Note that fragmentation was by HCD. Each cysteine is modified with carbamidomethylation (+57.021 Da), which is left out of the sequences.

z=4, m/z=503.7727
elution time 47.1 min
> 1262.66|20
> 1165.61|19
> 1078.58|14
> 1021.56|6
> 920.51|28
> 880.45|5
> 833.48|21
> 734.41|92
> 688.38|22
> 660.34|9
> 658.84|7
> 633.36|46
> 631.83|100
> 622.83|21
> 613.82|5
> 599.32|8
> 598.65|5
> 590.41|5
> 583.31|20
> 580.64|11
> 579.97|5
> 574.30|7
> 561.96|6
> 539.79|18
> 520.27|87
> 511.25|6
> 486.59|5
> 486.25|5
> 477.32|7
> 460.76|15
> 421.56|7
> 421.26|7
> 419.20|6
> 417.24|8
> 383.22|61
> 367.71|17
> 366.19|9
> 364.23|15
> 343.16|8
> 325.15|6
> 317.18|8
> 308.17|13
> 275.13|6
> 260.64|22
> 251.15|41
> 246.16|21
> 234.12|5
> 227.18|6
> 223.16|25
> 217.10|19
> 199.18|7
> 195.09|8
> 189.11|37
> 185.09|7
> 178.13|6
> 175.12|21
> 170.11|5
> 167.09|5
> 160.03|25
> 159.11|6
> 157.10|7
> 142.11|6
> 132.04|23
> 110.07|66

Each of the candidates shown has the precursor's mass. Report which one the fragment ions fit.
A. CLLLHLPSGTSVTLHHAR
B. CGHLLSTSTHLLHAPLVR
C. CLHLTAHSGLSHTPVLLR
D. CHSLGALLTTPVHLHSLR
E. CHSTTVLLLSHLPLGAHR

The answer is A.

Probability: 90%
Fragment assignments: imm. H = 110.07; int PS-CO = 157.10; y1 = 175.12; int PS = 185.09; int LL-CO = 199.18; int LH-CO = 223.16; int LL = 227.18; y2 = 246.16; int LH = 251.15; y4(2+) = 260.64; int HH = 275.13; y5(2+) = 317.18; int PSGT = 343.16; int LLH = 364.23; y3-NH3 = 366.19; y6(2+) = 367.71; y3 = 383.22; y7(2+) = 417.24; y12(3+) = 421.56; y8(2+) = 460.76; y4 = 520.27; y10(2+) = 539.79; y11-H2O(2+) = 574.30; y11(2+) = 583.31; y12-H2O(2+) = 622.83; y12(2+) = 631.83; y5 = 633.36; y13(2+) = 688.38; y6 = 734.41; y7 = 833.48; y8 = 920.51; y9 = 1021.56; y10 = 1078.58; y11 = 1165.61; y12 = 1262.66